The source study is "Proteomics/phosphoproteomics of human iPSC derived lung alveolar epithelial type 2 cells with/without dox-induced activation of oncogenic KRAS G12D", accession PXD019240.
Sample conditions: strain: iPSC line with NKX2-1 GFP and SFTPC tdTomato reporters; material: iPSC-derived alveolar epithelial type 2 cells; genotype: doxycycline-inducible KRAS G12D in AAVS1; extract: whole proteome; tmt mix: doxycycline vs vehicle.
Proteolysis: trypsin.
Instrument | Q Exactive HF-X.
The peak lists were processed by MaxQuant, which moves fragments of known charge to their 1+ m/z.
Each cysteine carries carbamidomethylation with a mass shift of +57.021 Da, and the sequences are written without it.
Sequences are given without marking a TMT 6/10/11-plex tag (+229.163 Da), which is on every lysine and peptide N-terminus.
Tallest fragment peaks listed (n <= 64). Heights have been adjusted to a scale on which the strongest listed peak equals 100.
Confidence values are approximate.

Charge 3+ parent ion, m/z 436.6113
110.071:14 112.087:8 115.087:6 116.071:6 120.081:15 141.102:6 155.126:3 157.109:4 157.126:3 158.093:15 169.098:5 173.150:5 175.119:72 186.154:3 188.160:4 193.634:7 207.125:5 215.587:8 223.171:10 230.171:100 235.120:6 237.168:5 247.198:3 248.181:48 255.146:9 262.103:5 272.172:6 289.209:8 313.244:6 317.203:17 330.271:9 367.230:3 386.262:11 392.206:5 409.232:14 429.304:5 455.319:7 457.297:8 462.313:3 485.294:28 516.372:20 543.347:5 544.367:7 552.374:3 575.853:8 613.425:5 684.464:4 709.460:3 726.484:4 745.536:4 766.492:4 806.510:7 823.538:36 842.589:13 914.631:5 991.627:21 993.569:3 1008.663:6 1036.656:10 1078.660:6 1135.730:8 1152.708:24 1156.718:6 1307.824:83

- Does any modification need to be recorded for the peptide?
  No modifications to list.

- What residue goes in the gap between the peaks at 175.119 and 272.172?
  The distance between the peaks is 97.053, which fits the residue mass of proline (P), 97.053.

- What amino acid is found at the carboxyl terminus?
  That is arginine (R).

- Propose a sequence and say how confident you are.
  SPAPPKPR
Estimated confidence: 98%

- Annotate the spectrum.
  112.09 imm. R-NH3; 157.11 y1-H2O; 158.09 y1-NH3; 175.12 y1; 230.17 whole tag; 255.15 y2-NH3; 272.17 y2; 289.21 a1; 317.20 b1; 386.26 a2; 457.30 a3; 485.29 b3; 552.37 internal-PPK; 709.46 y4-NH3; 726.48 y4; 806.51 y5-NH3; 823.54 y5; 991.63 y7; 1008.66 a6; 1036.66 b6; 1307.82 p

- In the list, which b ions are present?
  b1, b3 and b6.

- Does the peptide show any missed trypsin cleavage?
  The peptide contains none.

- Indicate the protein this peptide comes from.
  Group 3 secretory phospholipase A2 (PLA2G3, Q9NZ20), residues 296 to 303.

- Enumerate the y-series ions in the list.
  y1, y2, y4, y5 and y7.